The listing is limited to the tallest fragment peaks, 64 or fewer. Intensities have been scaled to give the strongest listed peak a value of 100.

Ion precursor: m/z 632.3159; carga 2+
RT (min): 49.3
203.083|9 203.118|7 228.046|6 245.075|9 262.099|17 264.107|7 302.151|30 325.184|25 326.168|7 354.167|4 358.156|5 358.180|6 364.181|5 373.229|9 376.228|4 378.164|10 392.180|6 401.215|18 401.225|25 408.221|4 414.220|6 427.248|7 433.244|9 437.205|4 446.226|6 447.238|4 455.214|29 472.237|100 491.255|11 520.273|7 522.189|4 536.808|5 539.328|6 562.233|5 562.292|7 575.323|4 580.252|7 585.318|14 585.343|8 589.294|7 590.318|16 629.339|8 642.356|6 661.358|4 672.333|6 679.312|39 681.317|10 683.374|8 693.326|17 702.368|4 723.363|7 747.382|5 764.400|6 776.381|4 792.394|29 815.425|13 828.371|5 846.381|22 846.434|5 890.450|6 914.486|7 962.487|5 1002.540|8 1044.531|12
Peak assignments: y2 262.099, y4 472.237, y5 585.318, y8 962.487, b2 203.083, b3 302.151, b4 401.225, b6 679.312, b7 792.394, b9 1002.540, y2-NH3 245.075, y3-NH3 358.156, y4-NH3 455.214, y7-NH3 846.381, y9-NH3 1044.531, a7 764.400, int. PLN 325.184, int. DLP 326.168, int. VYD 378.164, int. YDL 392.180
Possible peptides:
  AMVVYDLPLNE [99%]
PTMs: none; Elemental formula: C57H90N12O18S; Calculated mass: 1262.6217 Da; Error: -3.5 ppm; Protein's organism: Caulobacter vibrioides; Neutral mass: 1262.617 Da

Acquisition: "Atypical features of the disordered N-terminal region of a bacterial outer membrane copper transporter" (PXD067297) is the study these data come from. This sample is of Caulobacter vibrioides NA1000 origin. The digest was prepared with trypsin. Source instrument: timsTOF Pro.